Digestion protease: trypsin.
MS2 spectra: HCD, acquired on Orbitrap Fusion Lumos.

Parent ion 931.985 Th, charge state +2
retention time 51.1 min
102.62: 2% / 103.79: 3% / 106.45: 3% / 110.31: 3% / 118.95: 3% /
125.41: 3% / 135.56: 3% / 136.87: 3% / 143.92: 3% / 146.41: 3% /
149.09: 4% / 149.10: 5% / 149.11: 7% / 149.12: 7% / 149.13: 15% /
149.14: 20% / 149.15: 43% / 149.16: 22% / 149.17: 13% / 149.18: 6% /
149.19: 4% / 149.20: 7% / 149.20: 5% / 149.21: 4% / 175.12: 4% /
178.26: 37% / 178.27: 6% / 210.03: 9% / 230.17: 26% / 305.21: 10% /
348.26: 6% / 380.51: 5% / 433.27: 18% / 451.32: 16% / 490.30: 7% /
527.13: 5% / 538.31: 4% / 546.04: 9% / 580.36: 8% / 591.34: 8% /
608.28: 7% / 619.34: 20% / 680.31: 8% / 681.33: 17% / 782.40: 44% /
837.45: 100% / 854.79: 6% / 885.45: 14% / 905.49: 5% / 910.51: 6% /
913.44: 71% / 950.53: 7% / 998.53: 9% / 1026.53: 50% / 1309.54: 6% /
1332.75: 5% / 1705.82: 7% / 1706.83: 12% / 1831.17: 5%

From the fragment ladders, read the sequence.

A precursor at m/z 931.985 with charge 2+ means a neutral mass of 1861.955 Da.

From the C-terminus, the y series, with water plus one proton (19.018) as its origin:
y1 451.32: +432.30 = K(+304.21)
y2 580.36: +129.04 = E
y4 837.45: +257.09 = a gap that fits C(+57.02) + P, or E + Q (order open)
y5 950.53: +113.08 = L/I
Delta mass, final y ion to intact peptide (MH+): 912.43 = an unread stretch

b ions: N-terminus first, starting mass one proton (1.007):
b1 433.27: +432.26 = Q with the terminal +304.21
b2 490.30: +57.03 = G
b3 619.34: +129.04 = E
b4 782.40: +163.06 = Y
b5 913.44: +131.04 = M
b6 1026.53: +113.09 = L/I

Partial sequence: [+304.2071]-QGEYML<gap 257.09>EK[+304.2071]. I and L are not distinguished.

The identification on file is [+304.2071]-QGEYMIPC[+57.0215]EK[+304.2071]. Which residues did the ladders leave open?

257.09: PC[+57.0215], 257.083 by calculation
Peptide mass: 1861.956 Da (calculated).

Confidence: 0.99
Assigned peaks:
  837.45 y4
  913.44 b5
  1026.53 b6
  782.40 b4
  619.34 b3
  433.27 b1
  451.32 y1
  885.45 a5
  305.21 cleaved tag
  998.53 a6
  580.36 y2
  591.34 a3
  950.53 y5
  490.30 b2